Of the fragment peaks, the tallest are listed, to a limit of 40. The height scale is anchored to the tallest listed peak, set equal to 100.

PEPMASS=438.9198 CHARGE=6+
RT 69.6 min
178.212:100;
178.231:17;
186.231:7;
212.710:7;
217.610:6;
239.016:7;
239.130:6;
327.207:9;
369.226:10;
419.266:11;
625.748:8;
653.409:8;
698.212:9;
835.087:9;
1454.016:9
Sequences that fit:
1. EM[Oxidation]VELPLRHPALFK[GG]AIGVKPPR | 0.60
Neutral mass: 2627.475 Da
What each peak is:
178.212:100 "?";
178.231:17 "?";
186.231:7 "?";
212.710:7 "?";
217.610:6 "?";
239.016:7 "?";
239.130:6 "?";
327.207:9 "y6++";
369.226:10 "y3";
419.266:11 "y8++";
625.748:8 "?";
653.409:8 "y6";
698.212:9 "?";
835.087:9 "?";
1454.016:9 "?"

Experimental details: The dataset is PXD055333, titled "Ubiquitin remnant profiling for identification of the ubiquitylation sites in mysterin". Species sampled: Homo sapiens. Recorded for this sample: strain: HEK293T; material: cells; genotype: mysterin wild type overexpression; extract: K-ε-GG ubiquitin remnant peptide enrichment. Enzymatic digestion was performed using trypsin. Mass spectrometer Orbitrap Fusion Lumos, fragmentation HCD.